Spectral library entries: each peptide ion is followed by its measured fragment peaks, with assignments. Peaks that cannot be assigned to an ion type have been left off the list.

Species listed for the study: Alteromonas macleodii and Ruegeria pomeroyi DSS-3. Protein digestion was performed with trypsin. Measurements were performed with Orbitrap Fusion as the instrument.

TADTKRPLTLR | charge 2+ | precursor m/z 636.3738
155.081 <69>[b(2)-18]  158.092 <81>[y(1)-17]  173.092 <107>[b(2)]  175.119 <771>[y(1)]  288.120 <63>[b(3)]  288.203 <56>[y(2)]  484.311 <83>[y(8)-17^2]  492.818 <1000>[y(8)^2]  541.824 <81>[y(9)-17^2]  550.330 <85>[y(9)^2]
599.389 <471>[y(5)]  627.367 <248>[precursor-18^2]  627.863 <654>[precursor-17^2]  673.360 <97>[b(6)]  738.465 <198>[y(6)-17]  1097.636 <104>[b(10)]
Assignment confidence: confident

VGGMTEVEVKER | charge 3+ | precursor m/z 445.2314
157.097 <271>[b(2)]  161.074 <113>[int GM-28]  175.119 <456>[y(1)]  189.069 <105>[int GM]  201.123 <116>[int EV-28]  203.102 <203>[int TE-28]  205.100 <54>[int MT-28]  213.087 <100>[int TE-18]  214.118 <142>[b(3)]  215.085 <72>[int MT-18]
229.117 <86>[int EV]  231.097 <361>[int TE]  233.095 <103>[int MT]  246.090 <153>[int GGM]  272.105 <79>[int GMT-18]  290.117 <74>[int GMT]  304.161 <185>[y(2)]  321.681 <56>[y(5)-18^2]  330.165 <73>[int TEV]  347.138 <134>[int GGMT]
380.222 <181>[y(6)^2]  415.230 <55>[y(3)-17]  432.256 <330>[y(3)]  435.737 <96>[y(7)-18^2]  486.260 <75>[y(8)-18^2]  495.266 <411>[y(8)^2]  514.298 <54>[y(4)-17]  531.323 <543>[y(4)]  551.781 <50>[y(9)-18^2]  557.238 <55>[b(6)-18]
560.787 <83>[y(9)^2]  589.299 <110>[y(10)^2]  608.803 <109>[y(11)-18^2]  617.807 <344>[y(11)^2]  642.355 <83>[y(5)-18]  643.343 <52>[y(5)-17]  660.366 <924>[y(5)]  759.435 <1000>[y(6)]  870.469 <102>[y(7)-18]  888.477 <661>[y(7)]
989.525 <591>[y(8)]
Assignment confidence: confident

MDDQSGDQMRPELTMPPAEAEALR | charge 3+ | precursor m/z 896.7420
175.119 <180>[y(1)]  201.087 <48>[int AE]  219.080 <103>[a(2)]  227.102 <79>[int PE]  244.093 <83>[int DQ]  247.075 <168>[b(2)]  340.187 <44>[int PEL]  359.119 <44>[int DDQ]  359.239 <59>[y(3)]  362.101 <116>[b(3)]
395.193 <41>[int PPAE]  428.730 <190>[y(8)^2]  477.257 <854>[y(9)^2]  490.158 <56>[b(4)]  559.323 <108>[y(5)]  577.193 <41>[b(5)]  688.361 <50>[y(6)]  759.400 <110>[y(7)]  793.833 <45>[b(14)-18^2]  840.938 <74>[y(15)^2]
856.451 <465>[y(8)]  906.462 <53>[y(16)^2]  936.474 <54>[y(9)-17]  953.504 <1000>[y(9)]  970.489 <101>[y(17)^2]  1028.003 <57>[y(18)^2]  1056.515 <220>[y(19)^2]  1084.543 <94>[y(10)]  1100.032 <262>[y(20)^2]  1164.057 <48>[y(21)^2]
1185.595 <71>[y(11)]  1221.584 <94>[y(22)^2]  1524.759 <53>[y(14)]  1604.663 <45>[b(14)]  1735.701 <151>[b(15)]
Assignment confidence: confident